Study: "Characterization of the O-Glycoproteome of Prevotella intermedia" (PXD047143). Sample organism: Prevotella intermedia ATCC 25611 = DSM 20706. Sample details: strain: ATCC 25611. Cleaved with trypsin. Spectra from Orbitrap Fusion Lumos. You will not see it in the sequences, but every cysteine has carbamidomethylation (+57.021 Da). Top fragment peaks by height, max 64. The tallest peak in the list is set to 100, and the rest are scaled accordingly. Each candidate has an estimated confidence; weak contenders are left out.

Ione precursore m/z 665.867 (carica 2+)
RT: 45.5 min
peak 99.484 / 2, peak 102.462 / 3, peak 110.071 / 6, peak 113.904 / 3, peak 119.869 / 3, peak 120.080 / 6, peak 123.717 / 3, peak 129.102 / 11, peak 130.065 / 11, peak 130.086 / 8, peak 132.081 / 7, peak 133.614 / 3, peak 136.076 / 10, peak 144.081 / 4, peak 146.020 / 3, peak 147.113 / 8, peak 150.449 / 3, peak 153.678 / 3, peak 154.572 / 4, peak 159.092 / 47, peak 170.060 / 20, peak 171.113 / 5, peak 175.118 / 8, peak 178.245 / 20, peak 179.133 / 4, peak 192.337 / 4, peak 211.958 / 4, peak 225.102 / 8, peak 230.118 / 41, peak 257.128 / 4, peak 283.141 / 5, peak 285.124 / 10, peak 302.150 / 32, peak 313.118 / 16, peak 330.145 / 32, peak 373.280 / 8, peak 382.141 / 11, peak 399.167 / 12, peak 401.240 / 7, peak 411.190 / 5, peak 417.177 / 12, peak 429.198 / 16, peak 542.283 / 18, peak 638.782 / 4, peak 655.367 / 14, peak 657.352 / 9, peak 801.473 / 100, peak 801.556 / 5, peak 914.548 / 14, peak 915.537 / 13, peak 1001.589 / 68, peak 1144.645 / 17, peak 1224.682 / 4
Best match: WE[+14.0157]SLPTTELLK
How sure: probable, 90%
Modified residues: methylation on E2
Monoisotopic mass: 1329.7180 Da
Matched intensity: 62%
Cleavages seen: 6 of 10
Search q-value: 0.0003
Measured neutral mass: 1329.719 Da
Ion assignments:
y1	147.113
y3	373.280
y7	801.473
y7^2	401.240
y8	914.548
y9	1001.589
y10	1144.645
b2	330.145
b3	417.177
y1-H2O	129.102
y1-NH3	130.086
b3-H2O	399.167
a2	302.150
prec-NH3^2	657.352
PTTE internal	429.198
PTTEL internal	542.283
PTTELL internal	655.367
imm W	159.092